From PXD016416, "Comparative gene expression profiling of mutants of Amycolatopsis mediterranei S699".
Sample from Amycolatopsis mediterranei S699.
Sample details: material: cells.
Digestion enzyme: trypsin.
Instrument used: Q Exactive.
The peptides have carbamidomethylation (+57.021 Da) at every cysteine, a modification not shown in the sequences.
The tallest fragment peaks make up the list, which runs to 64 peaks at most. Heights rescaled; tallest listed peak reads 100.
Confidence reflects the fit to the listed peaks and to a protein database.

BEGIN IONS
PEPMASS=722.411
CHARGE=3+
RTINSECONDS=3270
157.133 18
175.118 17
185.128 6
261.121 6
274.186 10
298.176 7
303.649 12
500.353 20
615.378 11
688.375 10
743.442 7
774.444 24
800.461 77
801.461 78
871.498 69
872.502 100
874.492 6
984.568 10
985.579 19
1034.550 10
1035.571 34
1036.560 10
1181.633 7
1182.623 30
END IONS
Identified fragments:
801.461: y7 M+1
800.461: y7
871.498: b9
774.444: b8
500.353: y4
157.133: int AL-CO
175.118: y1
615.378: y5
274.186: y2
984.568: y9
1034.550: b10
1181.633: b11
743.442: y6
185.128: int AL
261.121: int PY
Leading candidate: KALVSFAGPYFLAGQDLLVR, probability 0.99
Chemical formula: C103H161N25O26 | Explained intensity: 62% | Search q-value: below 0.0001 | Protein match: ABC transporter substrate-binding protein (RAM_12015, A0A9R0NUI9) | Neutral mass: 2164.211 Da | Order not shown by the fragments: K1-G8, L12-A13